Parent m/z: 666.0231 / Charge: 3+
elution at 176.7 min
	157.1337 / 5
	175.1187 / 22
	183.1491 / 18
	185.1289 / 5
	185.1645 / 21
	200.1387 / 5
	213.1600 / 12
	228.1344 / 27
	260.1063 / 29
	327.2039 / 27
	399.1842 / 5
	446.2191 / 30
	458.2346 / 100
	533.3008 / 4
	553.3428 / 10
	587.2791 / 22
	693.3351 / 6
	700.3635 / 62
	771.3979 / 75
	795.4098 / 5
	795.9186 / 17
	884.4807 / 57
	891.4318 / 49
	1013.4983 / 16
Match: MQVTLQPSGAVLALEPGER
ID confidence: fair
Other possibilities: MQVTLQPSGAVLAIEPGER [speculative]
Peak annotations, assuming the first:
ion	m/z
y1	175.1187
y4	458.2346
y5	587.2791
y6	700.3635
y7	771.3979
y8	884.4807
b2	260.1063
b10	1013.4983
int LA-CO	157.1337
int LA	185.1289
int VL-CO	185.1645
int QV-CO	200.1387
int VL	213.1600
int QV	228.1344

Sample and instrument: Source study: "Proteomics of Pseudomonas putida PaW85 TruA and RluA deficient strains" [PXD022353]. The sample under study is from Pseudomonas putida KT2440. Experimental condition: strain: PaW85 (KT2440 isogenic); material: whole cells; genotype: wild type; medium: M9 glucose + casamino acids; time: mid-log phase. Peptides were produced with trypsin as the protease. Data acquired on LTQ Orbitrap XL.